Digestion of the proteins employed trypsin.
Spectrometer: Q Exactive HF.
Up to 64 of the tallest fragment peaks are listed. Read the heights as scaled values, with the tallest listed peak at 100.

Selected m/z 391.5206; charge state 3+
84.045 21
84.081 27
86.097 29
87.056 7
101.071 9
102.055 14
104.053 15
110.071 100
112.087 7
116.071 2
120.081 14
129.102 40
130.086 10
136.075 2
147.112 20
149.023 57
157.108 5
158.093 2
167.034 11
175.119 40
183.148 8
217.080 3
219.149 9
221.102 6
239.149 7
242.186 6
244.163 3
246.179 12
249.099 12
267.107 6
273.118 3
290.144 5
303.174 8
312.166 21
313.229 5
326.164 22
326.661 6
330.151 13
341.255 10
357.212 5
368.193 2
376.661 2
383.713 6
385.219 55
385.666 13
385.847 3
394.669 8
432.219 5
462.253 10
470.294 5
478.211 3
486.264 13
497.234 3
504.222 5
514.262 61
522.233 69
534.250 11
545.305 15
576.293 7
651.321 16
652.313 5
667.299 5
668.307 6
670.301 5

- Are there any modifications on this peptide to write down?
  Modifications to report: none.

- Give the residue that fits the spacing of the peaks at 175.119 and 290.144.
  Subtraction gives 115.025, which matches the residue mass of aspartate (D) (115.027).

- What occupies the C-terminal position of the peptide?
  Arginine, i.e. R.

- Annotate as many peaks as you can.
  175.119 → y1
290.144 → y2
522.233 → y4
330.151 → y5^2
394.669 → y6^2
385.219 → b3
514.262 → b4
651.321 → b5
326.164 → b5^2
157.108 → y1-H2O
158.093 → y1-NH3
273.118 → y2-NH3
504.222 → y4-H2O
385.666 → y6-H2O^2
368.193 → b3-NH3
497.234 → b4-NH3
486.264 → a4
385.847 → prec-NH3^3
217.080 → internal TD
249.099 → internal EH-H2O
267.107 → internal EH
84.045 → immonium E-H2O
86.097 → immonium L/I
102.055 → immonium E
104.053 → immonium M
110.071 → immonium H
112.087 → immonium R-NH3

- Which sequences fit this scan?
  RIDEHMTDR
Confidence in the match: 99%
Other candidates: none in contention

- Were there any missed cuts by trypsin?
  1 found, after R1.

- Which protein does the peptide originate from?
  Glycogen debranching enzyme (A0A7M7IZC2), residues 1297 to 1305; it is shared, with other genes numbering 2.

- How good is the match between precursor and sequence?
  From the calculated m/z, 391.5207, an error of -0.4 ppm follows.

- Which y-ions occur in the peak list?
  y1, y2, y4, y5 and y6.